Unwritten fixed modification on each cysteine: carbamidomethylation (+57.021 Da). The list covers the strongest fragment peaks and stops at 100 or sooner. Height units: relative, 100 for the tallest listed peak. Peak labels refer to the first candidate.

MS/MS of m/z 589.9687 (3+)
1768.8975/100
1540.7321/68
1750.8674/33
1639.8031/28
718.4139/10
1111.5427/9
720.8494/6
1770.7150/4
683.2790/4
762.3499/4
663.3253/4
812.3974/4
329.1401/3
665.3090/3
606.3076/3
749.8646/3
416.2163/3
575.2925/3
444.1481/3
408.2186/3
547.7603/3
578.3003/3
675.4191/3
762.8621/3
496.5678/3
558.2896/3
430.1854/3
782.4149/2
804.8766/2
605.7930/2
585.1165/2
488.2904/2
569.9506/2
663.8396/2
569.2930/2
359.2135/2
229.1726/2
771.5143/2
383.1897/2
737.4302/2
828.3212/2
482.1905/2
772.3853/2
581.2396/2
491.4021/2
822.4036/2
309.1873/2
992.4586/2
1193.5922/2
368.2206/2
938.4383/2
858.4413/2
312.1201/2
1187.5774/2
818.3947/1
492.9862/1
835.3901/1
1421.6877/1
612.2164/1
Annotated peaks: 368.2206: y6++, 1111.5427: y9, 663.3253: y11++, 1540.7321: y13, 1639.8031: y14, 558.2896: b5, 718.4139: y6-NH3, 547.7603: y9-NH3++, 1193.5922: y10-NH3, 1421.6877: y12-H2O, 762.3499: y13-NH3++
Proposed sequence: KVTNDVCSEPLRGHR (probable)
PTMs: only the fixed ones
Explained intensity: 35%
Bonds covered: 6 of 14
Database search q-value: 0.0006
Protein match: Latent-transforming growth factor beta-binding protein 2 (LTBP2, Q14767)
Protein's organism: Homo sapiens
Order not fixed by the main ion series: T3-N4, C7-E9, P10-R15

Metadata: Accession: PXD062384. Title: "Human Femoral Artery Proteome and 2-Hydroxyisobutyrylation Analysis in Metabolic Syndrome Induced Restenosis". Sample from Homo sapiens. The proteins were cleaved with trypsin. Mass spectrometer used: timsTOF Pro. Multiply charged fragments may be listed at their singly charged m/z, since the data were charge-deconvoluted.